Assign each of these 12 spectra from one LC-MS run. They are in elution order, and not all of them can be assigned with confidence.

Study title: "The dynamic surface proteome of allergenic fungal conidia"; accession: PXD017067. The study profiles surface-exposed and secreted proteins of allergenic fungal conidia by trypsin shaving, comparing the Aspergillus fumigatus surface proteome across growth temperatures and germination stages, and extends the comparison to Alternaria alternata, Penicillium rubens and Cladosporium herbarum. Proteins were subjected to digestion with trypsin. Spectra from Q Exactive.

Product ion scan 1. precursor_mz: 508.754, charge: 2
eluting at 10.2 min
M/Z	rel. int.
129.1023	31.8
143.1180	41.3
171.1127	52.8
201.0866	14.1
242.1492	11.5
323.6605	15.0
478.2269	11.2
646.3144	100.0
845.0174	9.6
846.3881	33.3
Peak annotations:
y4 478.2269
y6 646.3144
y6²⁺ 323.6605
y8 846.3881
b2 171.1127
b3 242.1492
a2 143.1180
AE internal 201.0866
Top hit: AVAEPASTRD (85%)
Residues whose order the peaks leave open: A1-V2, P5-A6, S7-D10

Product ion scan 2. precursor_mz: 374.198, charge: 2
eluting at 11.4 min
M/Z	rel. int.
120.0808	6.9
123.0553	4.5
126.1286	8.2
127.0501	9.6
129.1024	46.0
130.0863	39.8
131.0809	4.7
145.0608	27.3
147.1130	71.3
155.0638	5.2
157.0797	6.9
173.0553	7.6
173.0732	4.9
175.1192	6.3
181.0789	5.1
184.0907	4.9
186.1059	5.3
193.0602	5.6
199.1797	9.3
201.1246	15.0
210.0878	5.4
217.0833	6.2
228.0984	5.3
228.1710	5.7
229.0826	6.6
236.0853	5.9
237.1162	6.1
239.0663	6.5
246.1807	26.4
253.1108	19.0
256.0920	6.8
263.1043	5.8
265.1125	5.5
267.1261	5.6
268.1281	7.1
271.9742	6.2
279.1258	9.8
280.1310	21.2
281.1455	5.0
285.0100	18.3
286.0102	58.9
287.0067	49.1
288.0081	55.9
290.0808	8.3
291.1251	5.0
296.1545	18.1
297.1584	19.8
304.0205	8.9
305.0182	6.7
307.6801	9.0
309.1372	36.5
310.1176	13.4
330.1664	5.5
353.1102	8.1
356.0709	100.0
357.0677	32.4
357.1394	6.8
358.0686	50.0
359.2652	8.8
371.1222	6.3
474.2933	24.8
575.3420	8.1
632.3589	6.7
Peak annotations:
y1 147.1130
y2 246.1807
y3 359.2652
y4 474.2933
y5 575.3420
y6 632.3589
b2 173.0553
y1-H2O 129.1024
y1-NH3 130.0863
y2-H2O 228.1710
y6-H2O²⁺ 307.6801
b3-H2O 256.0920
b4-H2O 371.1222
a2 145.0608
TDI internal 330.1664
Top hit: DGTDIVK (60%); else DGTLDVK (35%)

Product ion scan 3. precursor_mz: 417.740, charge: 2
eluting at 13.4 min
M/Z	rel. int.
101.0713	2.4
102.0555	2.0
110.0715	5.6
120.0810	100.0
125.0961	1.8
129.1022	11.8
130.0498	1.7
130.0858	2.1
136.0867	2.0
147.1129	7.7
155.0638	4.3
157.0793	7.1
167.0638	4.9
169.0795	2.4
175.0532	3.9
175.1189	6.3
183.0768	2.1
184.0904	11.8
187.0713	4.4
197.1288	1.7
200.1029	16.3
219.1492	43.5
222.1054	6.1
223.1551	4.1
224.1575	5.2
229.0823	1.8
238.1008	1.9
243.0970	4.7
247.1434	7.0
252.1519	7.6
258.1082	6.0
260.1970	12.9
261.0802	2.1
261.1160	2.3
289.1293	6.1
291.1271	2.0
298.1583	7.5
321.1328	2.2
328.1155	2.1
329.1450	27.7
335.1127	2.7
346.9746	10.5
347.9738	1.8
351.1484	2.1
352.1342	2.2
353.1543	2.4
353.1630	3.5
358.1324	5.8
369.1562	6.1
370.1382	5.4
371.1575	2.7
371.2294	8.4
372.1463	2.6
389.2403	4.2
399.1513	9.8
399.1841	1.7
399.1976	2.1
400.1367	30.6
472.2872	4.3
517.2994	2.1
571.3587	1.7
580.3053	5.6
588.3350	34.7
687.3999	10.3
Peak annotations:
y1 147.1129
y2 260.1970
y3 389.2403
y4 517.2994
y5 588.3350
y6 687.3999
b2 247.1434
y1-H2O 129.1022
y1-NH3 130.0858
y3-H2O 371.2294
a2 219.1492
AQ internal 200.1029
QE internal 258.1082
AQE internal 329.1450
immonium Q 101.0713
immonium E 102.0555
immonium F 120.0810
Top hit: FVAQEIK (99%)
Residues whose order the peaks leave open: none

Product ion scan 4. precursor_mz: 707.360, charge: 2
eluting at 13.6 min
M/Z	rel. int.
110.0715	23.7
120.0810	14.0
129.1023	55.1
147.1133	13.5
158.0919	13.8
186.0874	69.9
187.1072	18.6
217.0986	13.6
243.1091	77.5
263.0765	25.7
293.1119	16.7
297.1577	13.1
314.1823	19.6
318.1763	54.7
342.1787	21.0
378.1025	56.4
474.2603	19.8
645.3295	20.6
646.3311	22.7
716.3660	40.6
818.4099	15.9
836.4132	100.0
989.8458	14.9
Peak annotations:
y1 147.1133
y8 836.4132
b2 186.0874
b3 243.1091
b4 342.1787
y1-H2O 129.1023
y8-H2O 818.4099
a2 158.0919
a4 314.1823
immonium H 110.0715
immonium F 120.0810
Top hit: NAGVVHPTFASADK (90%)
Residues whose order the peaks leave open: N1-A2, V5-H6, P7-D13

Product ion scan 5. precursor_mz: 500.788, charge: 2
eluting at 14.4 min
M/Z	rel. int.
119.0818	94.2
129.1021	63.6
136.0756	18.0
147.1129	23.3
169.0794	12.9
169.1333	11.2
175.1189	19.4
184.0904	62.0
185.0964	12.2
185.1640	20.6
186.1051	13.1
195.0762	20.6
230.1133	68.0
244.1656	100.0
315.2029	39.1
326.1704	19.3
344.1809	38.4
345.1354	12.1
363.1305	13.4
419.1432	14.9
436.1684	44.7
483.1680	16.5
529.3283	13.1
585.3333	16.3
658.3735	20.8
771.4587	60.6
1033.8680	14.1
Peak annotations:
y1 147.1129
y2 244.1656
y3 315.2029
y5 529.3283
y6 658.3735
y7 771.4587
b2 230.1133
y1-H2O 129.1021
b3-NH3 326.1704
IET internal 344.1809
Top hit: TQIETIAPK (99%)
Residues whose order the peaks leave open: T1-Q2, T5-I6

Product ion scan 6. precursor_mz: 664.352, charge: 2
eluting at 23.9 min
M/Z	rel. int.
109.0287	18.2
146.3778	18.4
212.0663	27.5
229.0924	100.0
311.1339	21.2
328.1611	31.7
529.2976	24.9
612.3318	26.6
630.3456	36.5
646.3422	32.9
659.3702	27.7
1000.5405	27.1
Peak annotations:
y6 659.3702
y10 1000.5405
b2 229.0924
b3 328.1611
b2-NH3 212.0663
b3-NH3 311.1339
Top hit: NNVANGVANDVLK (90%)
Residues whose order the peaks leave open: A4-V7, A8-K13

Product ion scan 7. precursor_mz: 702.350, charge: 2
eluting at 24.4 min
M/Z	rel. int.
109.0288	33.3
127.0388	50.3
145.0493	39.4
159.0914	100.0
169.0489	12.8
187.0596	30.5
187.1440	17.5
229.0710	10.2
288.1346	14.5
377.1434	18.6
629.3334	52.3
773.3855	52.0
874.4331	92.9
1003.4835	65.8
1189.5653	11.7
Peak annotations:
y6 629.3334
y8 773.3855
y9 874.4331
y10 1003.4835
a2 187.1440
TW internal 288.1346
immonium W 159.0914
Top hit: LTWETGSPNGVSR (90%)
Residues whose order the peaks leave open: L1-W3, G6-S7, P8-R13

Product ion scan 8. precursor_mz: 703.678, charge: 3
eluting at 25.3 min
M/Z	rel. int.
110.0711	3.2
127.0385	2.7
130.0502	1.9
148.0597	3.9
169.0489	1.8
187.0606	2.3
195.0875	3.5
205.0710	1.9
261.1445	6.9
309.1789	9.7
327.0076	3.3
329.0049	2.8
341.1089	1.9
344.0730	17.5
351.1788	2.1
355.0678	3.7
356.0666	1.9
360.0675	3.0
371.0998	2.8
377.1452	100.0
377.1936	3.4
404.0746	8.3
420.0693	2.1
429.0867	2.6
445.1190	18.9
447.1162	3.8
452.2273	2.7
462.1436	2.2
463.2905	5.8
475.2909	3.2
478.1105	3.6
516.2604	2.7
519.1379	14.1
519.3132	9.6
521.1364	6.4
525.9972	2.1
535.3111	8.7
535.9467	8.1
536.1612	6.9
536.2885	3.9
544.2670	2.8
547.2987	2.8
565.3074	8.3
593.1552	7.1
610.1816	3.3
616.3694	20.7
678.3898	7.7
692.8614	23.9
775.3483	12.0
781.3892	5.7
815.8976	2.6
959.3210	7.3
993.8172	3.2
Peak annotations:
y1 148.0597
y2 261.1445
b2 195.0875
b4 351.1788
b5 452.2273
b6 565.3074
b7 678.3898
b17²⁺ 781.3892
y1-H2O 130.0502
b6-H2O 547.2987
b18-H2O²⁺ 815.8976
immonium H 110.0711
Top hit: HGGVTLIKGPSGNDGGNSAEIE (90%)
Residues whose order the peaks leave open: H1-G2, G3-V4, K8-N17, S18-E20

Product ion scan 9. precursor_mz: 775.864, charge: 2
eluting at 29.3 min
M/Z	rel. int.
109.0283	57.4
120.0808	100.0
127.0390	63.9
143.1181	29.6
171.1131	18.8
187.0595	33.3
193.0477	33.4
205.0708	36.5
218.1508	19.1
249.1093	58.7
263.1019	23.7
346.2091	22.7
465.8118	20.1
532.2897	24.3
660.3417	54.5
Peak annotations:
y2 218.1508
y4 346.2091
y5 532.2897
y7 660.3417
b2 171.1131
a2 143.1181
FD internal 263.1019
immonium F 120.0808
Top hit: VAFDENSQGAWGAAK (90%)
Residues whose order the peaks leave open: V1-A2, F3-Q8, G9-A10, G12-A13, A14-K15

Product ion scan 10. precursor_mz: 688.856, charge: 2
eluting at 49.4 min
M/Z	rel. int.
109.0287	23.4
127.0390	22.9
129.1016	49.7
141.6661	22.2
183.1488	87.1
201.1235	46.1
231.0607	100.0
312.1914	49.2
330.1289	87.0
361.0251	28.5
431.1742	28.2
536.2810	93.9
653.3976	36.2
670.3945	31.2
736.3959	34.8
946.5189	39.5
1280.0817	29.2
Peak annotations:
y5 536.2810
y7 736.3959
b2 231.0607
b3 330.1289
b4 431.1742
VT internal 201.1235
TPI internal 312.1914
Top hit: DDVTPITVKGNAF (90%)
Residues whose order the peaks leave open: P5-I6, T7-V8, K9-F13

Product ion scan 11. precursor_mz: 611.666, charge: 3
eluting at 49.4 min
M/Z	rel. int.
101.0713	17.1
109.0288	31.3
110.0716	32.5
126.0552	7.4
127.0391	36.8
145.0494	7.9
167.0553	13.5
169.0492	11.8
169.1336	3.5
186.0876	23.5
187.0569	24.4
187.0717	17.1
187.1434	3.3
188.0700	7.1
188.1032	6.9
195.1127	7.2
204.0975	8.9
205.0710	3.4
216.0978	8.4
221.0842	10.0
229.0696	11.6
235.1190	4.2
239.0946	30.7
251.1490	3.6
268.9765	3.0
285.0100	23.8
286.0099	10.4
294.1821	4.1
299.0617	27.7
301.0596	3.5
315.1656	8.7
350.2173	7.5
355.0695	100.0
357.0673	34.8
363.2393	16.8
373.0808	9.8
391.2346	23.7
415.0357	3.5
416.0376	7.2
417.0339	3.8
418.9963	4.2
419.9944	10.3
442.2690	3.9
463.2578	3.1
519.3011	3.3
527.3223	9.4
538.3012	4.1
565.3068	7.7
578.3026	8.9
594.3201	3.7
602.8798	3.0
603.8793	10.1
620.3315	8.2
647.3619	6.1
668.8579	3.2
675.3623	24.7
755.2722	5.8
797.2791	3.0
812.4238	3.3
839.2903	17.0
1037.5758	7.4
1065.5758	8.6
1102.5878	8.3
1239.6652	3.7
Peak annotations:
y2 204.0975
y6 594.3201
b2 216.0978
b3 315.1656
b5 565.3068
b10 1102.5878
b11 1239.6652
b11²⁺ 620.3315
b12²⁺ 668.8579
y2-H2O 186.0876
y2-NH3 187.0717
a2 188.1032
immonium Q 101.0713
immonium H 110.0716
Top hit: NTVIHPPPVFHPPPVQG (80%)

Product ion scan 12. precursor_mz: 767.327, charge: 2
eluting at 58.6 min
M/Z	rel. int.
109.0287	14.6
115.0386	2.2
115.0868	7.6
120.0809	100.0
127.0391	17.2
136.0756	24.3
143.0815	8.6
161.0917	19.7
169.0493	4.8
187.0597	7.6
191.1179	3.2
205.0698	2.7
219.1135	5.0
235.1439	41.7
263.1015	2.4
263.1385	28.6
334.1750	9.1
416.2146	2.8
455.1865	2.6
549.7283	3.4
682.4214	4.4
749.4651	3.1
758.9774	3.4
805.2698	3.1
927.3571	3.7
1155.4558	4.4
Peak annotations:
y2 161.0917
b2 263.1385
b3 334.1750
b11 1155.4558
y2-H2O 143.0815
a2 235.1439
AF-CO internal 191.1179
AF internal 219.1135
FD internal 263.1015
immonium F 120.0809
immonium Y 136.0756
Top hit: YVAFDDDTNGGFAAA (85%)
Residues whose order the peaks leave open: Y1-V2, F4-G11, F12-A13